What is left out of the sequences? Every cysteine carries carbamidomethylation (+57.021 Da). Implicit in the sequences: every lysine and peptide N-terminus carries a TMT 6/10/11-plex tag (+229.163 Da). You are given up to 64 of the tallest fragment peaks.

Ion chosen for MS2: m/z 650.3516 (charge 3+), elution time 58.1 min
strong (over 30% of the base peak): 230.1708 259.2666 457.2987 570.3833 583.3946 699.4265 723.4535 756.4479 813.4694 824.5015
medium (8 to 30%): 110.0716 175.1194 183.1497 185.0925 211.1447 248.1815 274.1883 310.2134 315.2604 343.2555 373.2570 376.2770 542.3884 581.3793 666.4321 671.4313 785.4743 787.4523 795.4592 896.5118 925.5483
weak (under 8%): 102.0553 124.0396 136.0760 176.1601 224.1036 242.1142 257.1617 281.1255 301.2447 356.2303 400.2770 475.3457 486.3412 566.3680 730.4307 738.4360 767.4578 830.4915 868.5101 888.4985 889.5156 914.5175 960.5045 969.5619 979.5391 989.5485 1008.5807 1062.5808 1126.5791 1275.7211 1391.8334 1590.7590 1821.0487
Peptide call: LGGLEGGM[Oxidation]TTGM[Oxidation]PIVVR, probability 99%
Formula: C80[13C]4H146N21[15N]O26S2; Mass error: +0.3 ppm; Bond coverage: 16 of 16; Order not shown by the fragments: none
Ion assignments:
mz,ion
102.0553,immonium E
175.1194,y1
183.1497,int PI-28
211.1447,int PI
230.1708,cleaved tag
257.1617,y2-17
274.1883,y2
310.2134,int PIV
315.2604,a1
343.2555,b1
356.2303,y3-17
373.2570,y3
400.2770,b2
457.2987,b3
486.3412,y4
542.3884,a4
566.3680,y5-17
570.3833,b4
583.3946,y5
666.4321,y6-64
671.4313,a5
699.4265,b5
723.4535,y7-64
730.4307,y6
738.4360,b6-18
756.4479,b6
785.4743,a7
787.4523,y7
795.4592,b7-18
813.4694,b7
824.5015,y8-64
888.4985,y8
896.5118,b8-64
925.5483,y9-64
960.5045,b8
989.5485,y9

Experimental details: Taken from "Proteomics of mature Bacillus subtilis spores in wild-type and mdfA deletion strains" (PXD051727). The sample is from Bacillus subtilis PY79. Experimental condition: strain: PY79; material: mature spores; extract: high pH reversed-phase peptide fraction; fraction: 4. The proteins were cleaved with trypsin. Data acquired on Orbitrap Fusion.